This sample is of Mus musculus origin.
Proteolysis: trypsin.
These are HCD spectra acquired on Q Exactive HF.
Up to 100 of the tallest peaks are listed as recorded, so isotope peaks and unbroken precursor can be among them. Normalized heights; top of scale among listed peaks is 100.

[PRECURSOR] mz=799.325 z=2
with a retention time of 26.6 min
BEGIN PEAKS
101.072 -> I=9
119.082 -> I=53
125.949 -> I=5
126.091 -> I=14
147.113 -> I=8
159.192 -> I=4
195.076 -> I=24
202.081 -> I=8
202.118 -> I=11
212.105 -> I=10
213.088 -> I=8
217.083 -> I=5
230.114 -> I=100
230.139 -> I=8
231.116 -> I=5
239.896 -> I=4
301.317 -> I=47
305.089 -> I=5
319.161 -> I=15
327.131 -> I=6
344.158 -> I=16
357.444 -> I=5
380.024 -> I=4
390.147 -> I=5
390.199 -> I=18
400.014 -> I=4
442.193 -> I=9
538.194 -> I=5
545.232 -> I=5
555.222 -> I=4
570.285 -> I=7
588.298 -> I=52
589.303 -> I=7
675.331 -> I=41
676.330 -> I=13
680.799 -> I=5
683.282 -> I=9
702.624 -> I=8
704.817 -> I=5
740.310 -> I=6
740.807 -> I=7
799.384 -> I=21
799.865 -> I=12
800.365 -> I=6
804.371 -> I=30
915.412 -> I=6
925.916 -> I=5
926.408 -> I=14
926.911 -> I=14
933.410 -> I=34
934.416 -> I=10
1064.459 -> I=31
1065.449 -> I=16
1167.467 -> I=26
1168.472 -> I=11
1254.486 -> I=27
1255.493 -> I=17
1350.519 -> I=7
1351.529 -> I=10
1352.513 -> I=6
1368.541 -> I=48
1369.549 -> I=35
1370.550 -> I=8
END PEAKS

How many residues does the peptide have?
15 residues long.

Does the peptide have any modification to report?
No reportable modification.

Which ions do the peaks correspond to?
147.113 (y1), 319.161 (y3), 390.199 (y4), 588.298 (y6), 675.331 (y7), 804.371 (y8), 933.410 (y9), 1064.459 (y10), 1167.467 (y11), 1368.541 (y13), 230.114 (b2), 344.158 (b3), 570.285 (y6-H2O), 915.412 (y9-H2O), 1350.519 (y13-H2O), 212.105 (b2-H2O), 213.088 (b2-NH3), 327.131 (b3-NH3), 202.118 (a2), 202.081 (NS internal), 217.083 (ES internal), 305.089 (NSC internal), 442.193 (PTAGD internal), 101.072 (imm(Q)), 231.116 (b2 iso1), 589.303 (y6 iso1), 676.330 (y7 iso1), 934.416 (y9 iso1), 1168.472 (y11 iso1), 1351.529 (y13-H2O iso1), 1369.549 (y13 iso1), 1370.550 (y13 iso2)

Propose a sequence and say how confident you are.
* TQNSCMEESPTAGDK (confidence 0.99)

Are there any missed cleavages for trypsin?
None present.

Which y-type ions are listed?
y1, y3, y4, y6, y7, y8, y9, y10, y11 and y13.

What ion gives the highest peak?
mz=230.114; ion=b2; description=the first 2 residues (TQ), charge 1+